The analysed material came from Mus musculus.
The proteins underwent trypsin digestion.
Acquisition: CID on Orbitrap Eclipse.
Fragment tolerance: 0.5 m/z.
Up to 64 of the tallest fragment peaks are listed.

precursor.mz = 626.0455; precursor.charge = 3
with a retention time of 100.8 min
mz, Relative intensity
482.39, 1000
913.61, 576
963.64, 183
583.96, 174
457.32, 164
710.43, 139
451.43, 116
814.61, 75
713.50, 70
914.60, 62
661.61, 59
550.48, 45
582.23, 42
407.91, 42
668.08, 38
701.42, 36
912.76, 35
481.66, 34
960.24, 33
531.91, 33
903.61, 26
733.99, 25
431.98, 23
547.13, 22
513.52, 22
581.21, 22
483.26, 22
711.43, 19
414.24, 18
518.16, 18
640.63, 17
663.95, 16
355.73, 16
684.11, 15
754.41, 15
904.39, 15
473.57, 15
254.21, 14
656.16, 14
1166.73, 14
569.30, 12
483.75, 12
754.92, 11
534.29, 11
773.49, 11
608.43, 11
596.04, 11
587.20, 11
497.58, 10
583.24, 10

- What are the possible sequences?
  [+304.2071]-ELPGLVPGVC[+57.0215]VK[+304.2071] - 99%

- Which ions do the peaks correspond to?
  451.43 y(1), 457.32 b(6)++, 482.39 y(6)++, 531.91 y(7)++, 550.48 y(2), 583.96 b(9)++, 701.42 b(4), 710.43 y(3), 711.43 y(3) isotope, 814.61 b(5), 913.61 b(6), 914.60 b(6) isotope, 963.64 y(6), 1166.73 b(9)